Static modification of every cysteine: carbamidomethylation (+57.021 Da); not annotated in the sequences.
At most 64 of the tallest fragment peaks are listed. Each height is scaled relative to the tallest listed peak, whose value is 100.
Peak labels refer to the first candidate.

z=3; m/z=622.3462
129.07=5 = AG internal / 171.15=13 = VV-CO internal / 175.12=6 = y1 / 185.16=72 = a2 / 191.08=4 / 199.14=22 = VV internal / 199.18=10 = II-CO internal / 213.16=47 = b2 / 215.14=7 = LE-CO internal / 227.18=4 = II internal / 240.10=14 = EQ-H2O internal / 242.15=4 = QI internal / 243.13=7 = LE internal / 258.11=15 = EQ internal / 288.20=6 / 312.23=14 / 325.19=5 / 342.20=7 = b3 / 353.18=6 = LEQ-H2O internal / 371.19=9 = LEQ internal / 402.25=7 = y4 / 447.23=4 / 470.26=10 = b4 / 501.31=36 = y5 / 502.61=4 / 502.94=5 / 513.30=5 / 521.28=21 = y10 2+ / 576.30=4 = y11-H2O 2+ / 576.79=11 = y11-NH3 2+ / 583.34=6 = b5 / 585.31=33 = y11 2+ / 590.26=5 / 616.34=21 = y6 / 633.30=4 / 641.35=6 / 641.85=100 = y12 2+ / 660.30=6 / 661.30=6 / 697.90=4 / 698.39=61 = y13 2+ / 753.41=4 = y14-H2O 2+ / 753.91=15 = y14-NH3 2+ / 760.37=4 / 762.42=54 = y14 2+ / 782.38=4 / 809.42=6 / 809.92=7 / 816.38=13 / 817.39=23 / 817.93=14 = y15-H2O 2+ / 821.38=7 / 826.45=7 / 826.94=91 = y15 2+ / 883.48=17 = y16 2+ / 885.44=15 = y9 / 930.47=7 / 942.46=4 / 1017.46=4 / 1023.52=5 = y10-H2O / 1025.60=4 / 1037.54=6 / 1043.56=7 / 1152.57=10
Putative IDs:
* VLEQIIQRPGDN[Deamidated]VVAGR, high, 99%
Modified residues: deamidation on N12; Formula: C80H137N25O26; Intensity explained: 80%; Bond coverage: 12 of 16; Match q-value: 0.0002; Organism: Synechocystis sp.; Neutral mass: 1864.017 Da; Residues whose order the peaks leave open: P9-D11, V14-G16

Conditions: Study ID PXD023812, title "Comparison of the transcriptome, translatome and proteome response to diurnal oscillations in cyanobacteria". Species: Synechocystis sp. PCC 6803 substr. GT-I. Protein digestion was performed with trypsin. MS2 spectra: HCD, acquired on Q Exactive HF.